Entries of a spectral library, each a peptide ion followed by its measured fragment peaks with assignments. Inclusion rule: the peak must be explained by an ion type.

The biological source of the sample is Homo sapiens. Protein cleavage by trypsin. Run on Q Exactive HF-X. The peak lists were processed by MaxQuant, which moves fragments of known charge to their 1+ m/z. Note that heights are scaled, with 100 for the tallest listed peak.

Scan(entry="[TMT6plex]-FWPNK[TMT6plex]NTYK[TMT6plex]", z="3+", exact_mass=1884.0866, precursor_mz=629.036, peak_list=[(120.081, 4, "imm F"), (159.092, 17, "imm W"), (230.171, 100, "tag ion"), (349.244, 23, "a1"), (376.276, 19, "y1"), (377.240, 60, "b1"), (535.326, 14, "a2"), (539.341, 12, "y2"), (563.320, 28, "b2"), (640.390, 10, "y3"), (754.433, 7, "y4"), (1111.692, 5, "y5"), (1225.737, 5, "y6"), (1305.770, 4, "y7-NH3"), (1322.788, 70, "y7"), (1346.768, 4, "b7"), (1885.100, 88, "parent")])
Reliability: 0.99